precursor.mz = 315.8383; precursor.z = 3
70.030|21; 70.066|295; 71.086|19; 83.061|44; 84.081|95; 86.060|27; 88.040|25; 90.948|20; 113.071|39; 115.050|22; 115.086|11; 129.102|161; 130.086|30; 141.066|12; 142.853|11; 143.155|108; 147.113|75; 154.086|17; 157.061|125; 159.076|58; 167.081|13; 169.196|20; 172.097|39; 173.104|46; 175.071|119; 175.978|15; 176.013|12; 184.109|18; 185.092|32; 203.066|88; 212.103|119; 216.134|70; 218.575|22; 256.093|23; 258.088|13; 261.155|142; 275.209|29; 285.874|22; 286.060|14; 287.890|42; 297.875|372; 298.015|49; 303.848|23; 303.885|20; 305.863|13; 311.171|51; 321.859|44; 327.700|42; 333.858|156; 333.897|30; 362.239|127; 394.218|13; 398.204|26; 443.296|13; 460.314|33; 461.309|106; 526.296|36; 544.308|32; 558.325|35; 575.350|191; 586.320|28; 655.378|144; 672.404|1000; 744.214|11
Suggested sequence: ASDPNVSKK
How sure: 99%
Elemental formula: C39H68N12O15; Precursor error: +0.4 ppm; Intensity explained: 64%; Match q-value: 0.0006; Neutral mass: 944.493 Da; Residues the ladder does not order: A1-S2
Assignments:
- P immonium, 70.066
- K-NH3 immonium, 84.081
- D immonium, 88.040
- y1-H2O, 129.102
- y1-NH3, 130.086
- b2-H2O, 141.066
- y1, 147.113
- b2, 159.076
- int. SD-CO, 175.071
- int. PN-CO, 184.109
- int. SD, 203.066
- int. PN, 212.103
- int. SK, 216.134
- b3-H2O, 256.093
- y2, 275.209
- int. PNV, 311.171
- y6-H2O 2+, 327.700
- y3, 362.239
- y7 2+, 394.218
- int. PNVS, 398.204
- y4-H2O, 443.296
- y4, 461.309
- int. PNVSK, 526.296
- y5-NH3, 558.325
- y5, 575.350
- y6-NH3, 655.378
- y6, 672.404

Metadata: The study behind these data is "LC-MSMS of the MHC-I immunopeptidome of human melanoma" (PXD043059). Species of origin: Homo sapiens. The sample: extract: MHC class I immunoprecipitated peptides. Take into account that no protease digestion was applied to these peptides. MS/MS acquired on orbitrap.